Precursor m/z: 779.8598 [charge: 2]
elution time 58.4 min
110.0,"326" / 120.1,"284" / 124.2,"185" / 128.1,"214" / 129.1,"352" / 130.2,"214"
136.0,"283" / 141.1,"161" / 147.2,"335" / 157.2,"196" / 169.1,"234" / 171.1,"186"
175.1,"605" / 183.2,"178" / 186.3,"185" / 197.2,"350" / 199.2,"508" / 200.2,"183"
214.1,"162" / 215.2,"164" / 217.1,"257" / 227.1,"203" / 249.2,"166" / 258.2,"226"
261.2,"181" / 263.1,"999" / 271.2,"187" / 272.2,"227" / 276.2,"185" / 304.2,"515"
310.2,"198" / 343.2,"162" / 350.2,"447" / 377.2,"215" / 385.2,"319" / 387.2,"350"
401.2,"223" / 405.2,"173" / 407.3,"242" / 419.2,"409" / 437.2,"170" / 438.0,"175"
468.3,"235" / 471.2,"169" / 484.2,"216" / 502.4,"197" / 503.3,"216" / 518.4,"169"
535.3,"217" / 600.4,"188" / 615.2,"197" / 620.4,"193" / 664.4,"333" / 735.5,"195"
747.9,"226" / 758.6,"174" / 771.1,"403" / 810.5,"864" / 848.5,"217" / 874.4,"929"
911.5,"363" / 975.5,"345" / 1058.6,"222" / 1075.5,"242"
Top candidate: M(+15.99)DSSFTPIEQM(+15.99)LK
Confidence in the match: high, 99%
Mods: oxidation on M1 and oxidation on M11
Elemental formula: C66H107N15O24S2
Monoisotopic mass: 1557.7055 Da
Intensity explained: 30%
Bond coverage: 9 of 12
Residues the ladder does not order: M1-D2, P7-I8, M11-L12
Fragment annotation: 147.2 (y1); 407.3 (y3); 535.3 (y4); 664.4 (y5); 874.4 (y7); 438.0 (y7²⁺); 975.5 (y8); 263.1 (b2); 350.2 (b3); 437.2 (b4); 129.1 (y1-H2O); 419.2 (b4-H2O); 771.1 (p-H2O²⁺)

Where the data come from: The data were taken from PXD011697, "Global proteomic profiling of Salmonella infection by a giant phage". Sample details: organism: Salmonella enterica serovar Typhimurium; material: cells; medium: M9CA medium with glucose. Digest: trypsin. Acquisition instrument: Orbitrap Fusion Lumos. The fragment scans are low resolution (about ±0.5 m/z).